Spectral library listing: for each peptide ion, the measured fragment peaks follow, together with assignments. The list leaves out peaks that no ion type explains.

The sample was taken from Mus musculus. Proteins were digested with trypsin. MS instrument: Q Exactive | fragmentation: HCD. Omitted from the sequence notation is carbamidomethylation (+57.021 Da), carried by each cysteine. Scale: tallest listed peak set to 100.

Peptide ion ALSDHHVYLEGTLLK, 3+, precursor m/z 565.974
129.102 <12> (y(1)-H2O)
130.086 <15> (y(1)-NH3)
136.075 <20> (Imm-Y)
147.113 <22> (y(1))
157.133 <100> (a(2))
185.128 <26> (b(2))
209.139 <2> (internal HV-CO)
215.138 <3> (internal TL)
237.133 <3> (internal HV)
242.185 <3> (y(2)-H2O)
243.133 <2> (internal LE)
247.130 <3> (internal HH-CO)
249.159 <6> (internal YL-CO)
254.149 <5> (b(3)-H2O)
260.197 <16> (y(2))
270.108 <2> (internal EGT-H2O)
272.161 <4> (b(3))
275.125 <10> (internal HH)
277.154 <3> (internal YL)
288.119 <3> (internal EGT)
322.116 <10> (internal SDH-H2O)
331.156 <5> (b(6)(2+))
340.124 <15> (internal SDH)
373.280 <6> (y(3))
374.192 <2> (internal HHV)
380.689 <8> (b(7)(2+))
401.202 <4> (internal LEGT)
462.223 <13> (b(8)(2+))
474.328 <3> (y(4))
477.182 <18> (internal SDHH)
504.599 <3> (y(13)(3+))
518.759 <3> (b(9)(2+))
531.348 <18> (y(5))
542.294 <6> (y(14)(3+))
559.967 <2> (precursor-H2O(3+))
583.281 <6> (b(10)(2+))
586.836 <14> (y(10)(2+))
611.799 <3> (b(11)(2+))
612.303 <3> (b(11)(2+) iso1)
633.312 <7> (a(6))
642.387 <4> (y(6)-H2O)
643.292 <3> (b(6)-H2O)
653.306 <10> (b(12)-H2O(2+))
655.365 <20> (y(11)(2+))
660.390 <25> (y(6))
661.304 <18> (b(6))
712.885 <4> (y(12)(2+))
747.392 <19> (y(13)-H2O(2+))
747.889 <20> (y(13)-NH3(2+))
756.393 <60> (y(13)(2+))
760.370 <13> (b(7))
773.477 <29> (y(7))
812.937 <7> (y(14)(2+))
923.439 <6> (b(8))
936.538 <36> (y(8))
1035.605 <19> (y(9))
1172.660 <10> (y(10))
How sure: firm, 99%